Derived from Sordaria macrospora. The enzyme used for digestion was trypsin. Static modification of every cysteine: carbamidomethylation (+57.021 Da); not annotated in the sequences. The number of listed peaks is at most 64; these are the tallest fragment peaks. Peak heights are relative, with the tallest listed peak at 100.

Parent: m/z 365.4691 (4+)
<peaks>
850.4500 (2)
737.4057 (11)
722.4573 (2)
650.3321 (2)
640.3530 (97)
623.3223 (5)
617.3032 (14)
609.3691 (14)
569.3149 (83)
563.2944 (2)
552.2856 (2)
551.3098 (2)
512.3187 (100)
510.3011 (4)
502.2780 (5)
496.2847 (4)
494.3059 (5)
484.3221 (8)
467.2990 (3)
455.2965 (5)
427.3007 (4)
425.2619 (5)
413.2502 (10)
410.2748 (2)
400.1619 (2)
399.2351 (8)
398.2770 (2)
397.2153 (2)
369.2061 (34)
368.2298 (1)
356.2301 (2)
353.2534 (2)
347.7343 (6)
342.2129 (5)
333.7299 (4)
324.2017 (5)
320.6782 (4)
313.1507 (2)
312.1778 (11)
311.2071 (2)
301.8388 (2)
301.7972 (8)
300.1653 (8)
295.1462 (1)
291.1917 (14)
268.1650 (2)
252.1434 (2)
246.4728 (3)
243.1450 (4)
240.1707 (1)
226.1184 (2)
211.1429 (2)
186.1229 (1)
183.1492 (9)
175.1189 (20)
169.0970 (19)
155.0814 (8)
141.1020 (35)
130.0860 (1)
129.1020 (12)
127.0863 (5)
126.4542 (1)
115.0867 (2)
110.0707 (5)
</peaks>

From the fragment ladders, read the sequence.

The precursor appears at m/z 365.4691 with charge 4+; its neutral mass is 1457.847 Da.

Series: y; read from: C-terminus; start: water plus a proton (19.018):
y1 175.1189: +156.1011 = R
y2 312.1778: +137.0589 = H
y3 425.2619: +113.0841 = L/I
y5 569.3149: +144.0530 = maybe G + S; order not shown
y6 640.3530: +71.0381 = A
y7 737.4057: +97.0527 = P
Difference between MH+ and the last y ion: 721.45 = residues not identified by this step

The b ladder begins at 1.007 (a proton) and is read from the N-terminus:
b 243.1450: +242.1377 = maybe E + L/I, or K + N; order not shown
b 342.2129: +99.0679 = V
b 455.2965: +113.0836 = L/I
b 512.3187: +57.0222 = G
b 609.3691: +97.0504 = P
b 722.4573: +113.0882 = L/I

These singly charged ions give only part of the sequence: <242.1377>VLGPLPA<144.0530>LHR. L stands for leucine or isoleucine, which have the same mass.

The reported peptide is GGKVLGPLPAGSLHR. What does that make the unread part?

- GGK: calculated 242.138, observed 242.1377
- GS: calculated 144.053, observed 144.0530
Its calculated mass is 1457.847 Da, and the precursor gives 1457.847.

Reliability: 99%
Marked peaks:
- Imm-H, 110.07
- internal GP-CO, 127.09
- internal PA-CO, 141.10
- internal GP, 155.08
- internal PA, 169.10
- y1, 175.12
- internal PL-CO, 183.15
- internal GK, 186.12
- internal PL, 211.14
- b3-NH3, 226.12
- b3, 243.15
- y7+++, 246.47
- internal LGP, 268.17
- y2, 312.18
- internal PAGS, 313.15
- y6++, 320.68
- b4-H2O, 324.20
- b4, 342.21
- y7++, 369.21
- internal GKVL, 398.28
- y3, 425.26
- a5, 427.30
- b5, 455.30
- a6, 484.32
- b6-H2O, 494.31
- b6, 512.32
- y5-H2O, 551.31
- y5-NH3, 552.29
- internal PAGSLH, 563.29
- y5, 569.31
- b7, 609.37
- y6-NH3, 623.32
- y6, 640.35
- b8, 722.46
- y7, 737.41